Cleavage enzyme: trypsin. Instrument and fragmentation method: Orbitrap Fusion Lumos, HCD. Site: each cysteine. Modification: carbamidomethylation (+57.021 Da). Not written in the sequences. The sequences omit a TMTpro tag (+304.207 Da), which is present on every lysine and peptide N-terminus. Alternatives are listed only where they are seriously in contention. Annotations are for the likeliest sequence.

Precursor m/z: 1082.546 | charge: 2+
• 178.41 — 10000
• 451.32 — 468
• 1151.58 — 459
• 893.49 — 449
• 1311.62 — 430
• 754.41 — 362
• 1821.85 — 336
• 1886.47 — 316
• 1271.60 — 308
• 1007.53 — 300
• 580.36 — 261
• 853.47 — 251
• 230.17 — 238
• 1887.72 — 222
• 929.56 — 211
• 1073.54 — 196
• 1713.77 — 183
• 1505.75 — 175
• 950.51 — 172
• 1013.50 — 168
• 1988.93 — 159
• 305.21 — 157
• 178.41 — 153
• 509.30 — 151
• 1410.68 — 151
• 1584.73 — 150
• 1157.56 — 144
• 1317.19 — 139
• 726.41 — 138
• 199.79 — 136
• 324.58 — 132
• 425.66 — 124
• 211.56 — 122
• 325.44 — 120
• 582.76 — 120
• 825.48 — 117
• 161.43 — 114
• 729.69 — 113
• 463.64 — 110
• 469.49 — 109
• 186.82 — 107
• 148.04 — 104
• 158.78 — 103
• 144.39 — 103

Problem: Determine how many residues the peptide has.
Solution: The peptide has 16 residues.

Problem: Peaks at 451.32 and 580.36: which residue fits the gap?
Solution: Gap: 129.04 | Match: glutamate (E) | Residue mass: 129.04

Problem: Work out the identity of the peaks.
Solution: 451.32 y1 +K, 580.36 y2 +E, 893.49 y5 +PSE, 950.51 y6 +G, 1007.53 y7 +G, 1151.58 y9 +GS, 1311.62 y10 +C, 1410.68 y11 +V, 509.30 b2 +GF, 754.41 b5 +SGT, 853.47 b6 +V, 1013.50 b7 +C, 1157.56 b9 +GS, 1271.60 b11 +GG, 1584.73 b14 +PSE, 1713.77 b15 +E, 726.41 a5, 825.48 a6, 1073.54 precursor-H2O++, 305.21 intact tag

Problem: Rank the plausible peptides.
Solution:
  GFSGTVCGSGGPSEEK - 99%

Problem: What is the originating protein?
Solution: TBC1 domain family member 8B (TBC1D8B, Q0IIM8), residues 1042 to 1057.

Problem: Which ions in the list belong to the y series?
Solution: y1, y2, y5, y6, y7, y9, y10 and y11.

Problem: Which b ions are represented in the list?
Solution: b2, b5, b6, b7, b9, b11, b14 and b15.

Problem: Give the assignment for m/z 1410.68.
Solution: m/z 1410.68 corresponds to y11, i.e. the last 11 residues (VCGSGGPSEEK), charge 1+.